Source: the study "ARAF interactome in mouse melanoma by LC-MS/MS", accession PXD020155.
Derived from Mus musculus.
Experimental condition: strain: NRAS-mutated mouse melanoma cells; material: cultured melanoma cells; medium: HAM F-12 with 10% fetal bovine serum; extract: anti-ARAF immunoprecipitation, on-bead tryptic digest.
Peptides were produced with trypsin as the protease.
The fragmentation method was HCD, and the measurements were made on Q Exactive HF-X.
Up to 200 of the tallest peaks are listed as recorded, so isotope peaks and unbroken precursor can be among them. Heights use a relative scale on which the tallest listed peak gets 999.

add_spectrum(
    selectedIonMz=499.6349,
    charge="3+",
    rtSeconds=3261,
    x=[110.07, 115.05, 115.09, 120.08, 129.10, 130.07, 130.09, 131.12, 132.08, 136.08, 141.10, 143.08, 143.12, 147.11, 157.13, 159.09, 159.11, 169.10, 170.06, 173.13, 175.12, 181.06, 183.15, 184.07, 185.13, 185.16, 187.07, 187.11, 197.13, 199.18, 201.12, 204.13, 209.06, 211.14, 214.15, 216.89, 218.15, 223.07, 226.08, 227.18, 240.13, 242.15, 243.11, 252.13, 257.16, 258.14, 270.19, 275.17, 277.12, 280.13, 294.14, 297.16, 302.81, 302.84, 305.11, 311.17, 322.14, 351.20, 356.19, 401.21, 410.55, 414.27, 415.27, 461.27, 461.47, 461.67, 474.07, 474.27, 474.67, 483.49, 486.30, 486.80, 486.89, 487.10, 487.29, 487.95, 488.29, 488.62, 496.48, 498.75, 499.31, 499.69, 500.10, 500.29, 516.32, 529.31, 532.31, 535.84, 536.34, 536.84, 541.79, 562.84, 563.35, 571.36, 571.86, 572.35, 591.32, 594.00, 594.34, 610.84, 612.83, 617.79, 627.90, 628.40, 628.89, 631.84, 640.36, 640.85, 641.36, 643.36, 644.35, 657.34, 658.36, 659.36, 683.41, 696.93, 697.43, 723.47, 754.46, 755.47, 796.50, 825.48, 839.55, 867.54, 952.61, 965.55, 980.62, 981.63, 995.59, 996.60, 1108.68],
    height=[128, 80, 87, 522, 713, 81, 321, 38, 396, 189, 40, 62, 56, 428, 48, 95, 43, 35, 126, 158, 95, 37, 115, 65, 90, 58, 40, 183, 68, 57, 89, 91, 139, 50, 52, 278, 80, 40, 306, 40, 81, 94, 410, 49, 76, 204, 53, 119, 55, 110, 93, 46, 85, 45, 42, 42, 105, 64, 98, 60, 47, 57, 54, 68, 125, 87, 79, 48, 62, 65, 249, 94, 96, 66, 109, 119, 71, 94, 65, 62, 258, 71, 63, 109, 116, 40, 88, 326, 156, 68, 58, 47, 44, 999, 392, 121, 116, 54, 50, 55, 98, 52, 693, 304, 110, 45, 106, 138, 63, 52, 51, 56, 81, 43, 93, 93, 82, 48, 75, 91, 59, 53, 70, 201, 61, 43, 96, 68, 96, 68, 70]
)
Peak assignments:
147.11  y1
275.17  y2
532.31  y5
486.30  y9^2
535.84  y10^2
571.36  y11^2
627.90  y12^2
243.11  b2
356.19  b3
129.10  y1-H2O
130.09  y1-NH3
257.16  y2-H2O
258.14  y2-NH3
683.41  y13-NH3^2
226.08  b2-NH3
486.80  y9^2 13C
536.34  y10^2 13C
536.84  y10^2 13C2
571.86  y11^2 13C
628.40  y12^2 13C
Possible sequences:
* NQLAVLRVAGSLQK (near certain)
Modified residues: none
Precursor mass error: -0.4 ppm
Bond coverage: 7 of 13
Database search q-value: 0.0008
Protein: Charged multivesicular body protein 3 (Chmp3, Q9CQ10)
Protein positions: 93-106
Organism: Mus musculus
Measured neutral mass: 1495.883 Da